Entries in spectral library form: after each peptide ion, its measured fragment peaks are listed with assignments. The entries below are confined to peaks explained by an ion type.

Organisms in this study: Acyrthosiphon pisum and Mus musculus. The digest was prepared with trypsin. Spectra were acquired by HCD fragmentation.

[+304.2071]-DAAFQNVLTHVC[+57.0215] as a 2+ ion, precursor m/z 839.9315
(110.071, 999) imm H
(951.486, 536) b6
(562.316, 470) b3
(709.384, 411) b4
(1050.555, 401) b7
(837.443, 305) b5
(120.081, 275) imm F
(415.176, 273) y3
(1163.640, 238) b8
(1246.679, 207) b9-H2O
(237.135, 189) internal HV
(1264.687, 186) b9
(239.114, 165) internal TH
(420.242, 140) b1
(209.140, 117) internal HV-CO
(516.224, 110) y4
(278.117, 108) y2
(338.183, 105) internal THV
(491.279, 95) b2
(1022.560, 89) a7
(305.215, 82) cleaved tag
(243.109, 77) internal QN
(692.371, 71) b10-H2O++
(923.491, 60) a6
(179.049, 57) y1
(629.308, 57) y5
(211.119, 55) internal TH-CO
(215.139, 54) internal LT
(276.135, 53) internal FQ
(681.389, 53) a4
(701.377, 50) b10++
(352.198, 48) internal LTH
(390.177, 39) internal FQN
(809.450, 37) a5
Confidence: very strong, 99%

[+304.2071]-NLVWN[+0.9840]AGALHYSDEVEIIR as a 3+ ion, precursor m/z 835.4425
(110.071, 999) imm H
(159.092, 505) imm W
(1123.564, 365) y9
(631.410, 330) b3
(175.119, 290) y1
(960.501, 251) y8
(136.076, 197) imm Y
(1260.623, 156) y10
(1131.614, 152) b8
(532.342, 139) b2
(932.518, 120) b5
(758.441, 88) y6
(778.405, 85) y14-H2O++ M+1
(305.215, 84) cleaved tag
(1060.574, 80) b7
(302.114, 72) internal WN[+0.9840]
(1244.705, 69) b9
(419.258, 65) b1
(630.815, 65) y10++
(301.130, 60) internal HY
(777.903, 56) y14-H2O++
(817.492, 56) b4
Confidence: very strong, 99%

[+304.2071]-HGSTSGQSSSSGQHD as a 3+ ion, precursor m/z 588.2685
(110.071, 999) imm H
(271.104, 819) y2
(804.311, 576) y8
(221.640, 576) b1++
(442.273, 414) b1
(335.186, 380) b4-H2O++
(293.667, 373) b3++
(284.662, 345) b3-H2O++
(250.151, 336) b2++
(499.294, 311) b2
(630.247, 305) y6
(717.277, 296) y7
(378.702, 290) b5-H2O++
(480.248, 281) b7++
(543.216, 250) y5
(407.213, 202) b6-H2O++
(831.427, 170) b6
(186.087, 143) internal GQ
(456.184, 138) y4
(586.327, 134) b3
(305.215, 126) cleaved tag
(344.191, 110) b4++
(687.376, 100) b4
(253.093, 96) y2-H2O
(669.364, 88) b4-H2O
(1076.423, 86) y11
(659.382, 84) a4
(514.756, 83) b8-H2O++
(273.120, 83) internal SGQ
(558.332, 83) a3
(989.396, 80) y10
Confidence: very strong, 99%

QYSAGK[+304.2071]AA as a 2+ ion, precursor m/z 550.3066
(264.134, 999) a2
(808.484, 982) y6
(650.416, 964) y4
(305.215, 558) cleaved tag
(136.076, 557) imm Y
(561.368, 506) internal AGK[+304.2071]
(721.452, 482) y5
(490.331, 447) internal GK[+304.2071]
(362.135, 421) b3-NH3
(648.400, 349) internal SAGK[+304.2071]
(275.103, 316) b2-NH3
(274.119, 299) b2-H2O
(593.394, 271) y3
(292.129, 252) b2
(541.303, 237) precursor-H2O++
(361.151, 226) b3-H2O
(161.092, 180) y2
(159.076, 176) internal SA
(379.162, 162) b3
(461.258, 129) b6-H2O++
(462.336, 117) internal GK[+304.2071]-CO
(922.495, 111) b6-NH3
(216.098, 108) internal SAG
(433.172, 107) b4-NH3
(632.405, 91) y4-H2O
(971.549, 75) y7
(790.474, 63) y6-H2O
(489.208, 55) b5-H2O
(496.778, 54) b7-H2O++
(432.188, 53) b4-H2O
(251.103, 52) internal YS
Confidence: very strong, 99%